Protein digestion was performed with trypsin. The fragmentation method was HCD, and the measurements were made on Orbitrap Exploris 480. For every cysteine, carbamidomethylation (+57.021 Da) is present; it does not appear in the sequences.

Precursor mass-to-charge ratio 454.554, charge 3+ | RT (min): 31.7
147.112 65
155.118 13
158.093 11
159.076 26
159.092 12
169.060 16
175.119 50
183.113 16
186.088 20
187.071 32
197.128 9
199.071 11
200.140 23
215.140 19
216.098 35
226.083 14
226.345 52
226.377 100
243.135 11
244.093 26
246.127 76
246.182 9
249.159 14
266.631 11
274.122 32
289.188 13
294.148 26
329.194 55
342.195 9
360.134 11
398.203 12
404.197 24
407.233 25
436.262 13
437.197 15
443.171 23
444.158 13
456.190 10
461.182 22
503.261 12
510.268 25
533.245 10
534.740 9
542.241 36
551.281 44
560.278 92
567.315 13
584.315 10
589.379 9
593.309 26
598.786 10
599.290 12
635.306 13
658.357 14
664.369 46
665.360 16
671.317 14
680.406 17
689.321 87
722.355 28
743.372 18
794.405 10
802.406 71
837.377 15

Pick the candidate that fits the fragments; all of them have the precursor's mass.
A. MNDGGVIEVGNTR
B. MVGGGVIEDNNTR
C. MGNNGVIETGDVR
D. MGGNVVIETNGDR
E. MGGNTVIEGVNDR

E, MGGNTVIEGVNDR.

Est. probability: 0.99
Explained peaks:
| m/z | ion |
|---|---|
| 175.12 | y1 |
| 503.26 | y4 |
| 560.28 | y5 |
| 689.32 | y6 |
| 802.41 | y7 |
| 360.13 | b4 |
| 461.18 | b5 |
| 158.09 | y1-NH3 |
| 671.32 | y6-H2O |
| 443.17 | b5-H2O |
| 444.16 | b5-NH3 |
| 542.24 | b6-H2O |
Probable co-eluting peptide: ADEWLM(+15.99)K/2 at m/z 454.71, with y1 147.11, b2 187.07, y2 294.15, y3 407.23, y4 593.31, y5 722.36, y6 837.38